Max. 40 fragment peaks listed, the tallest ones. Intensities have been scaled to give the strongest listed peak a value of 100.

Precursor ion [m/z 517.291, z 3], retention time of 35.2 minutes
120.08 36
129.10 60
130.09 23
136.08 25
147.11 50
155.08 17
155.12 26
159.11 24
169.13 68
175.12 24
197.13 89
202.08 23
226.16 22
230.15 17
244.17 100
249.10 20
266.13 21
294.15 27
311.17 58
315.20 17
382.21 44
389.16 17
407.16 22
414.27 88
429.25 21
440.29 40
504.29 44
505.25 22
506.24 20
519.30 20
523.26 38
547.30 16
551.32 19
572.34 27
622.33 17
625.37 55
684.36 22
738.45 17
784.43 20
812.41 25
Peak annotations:
ion	m/z
y1	147.11
y2	244.17
y3	315.20
y4	429.25
y6	625.37
y7	738.45
b2	197.13
b5	547.30
b6	684.36
b7	812.41
y1-H2O	129.10
y1-NH3	130.09
y2-H2O	226.16
a2	169.13
a5	519.30
PVN internal	311.17
PVNA internal	382.21
Matches: {"(+26)-LGVNHHQIPVNAPK": 0.90}
Modified residues: an acetaldehyde adduct on the N-terminus | Calculated mass: 1548.8525 Da | Share of listed intensity explained: 53% | Bonds covered: 9 of 13 | Neutral mass: 1548.851 Da

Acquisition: Organisms in this study: Candida albicans and Proteus mirabilis HI4320. The sample: strain: HI4320; medium: KBM cell culture medium; treatment: none (unconditioned medium); time: 5 h. Cleavage enzyme: trypsin. Analysis was carried out on Q Exactive HF.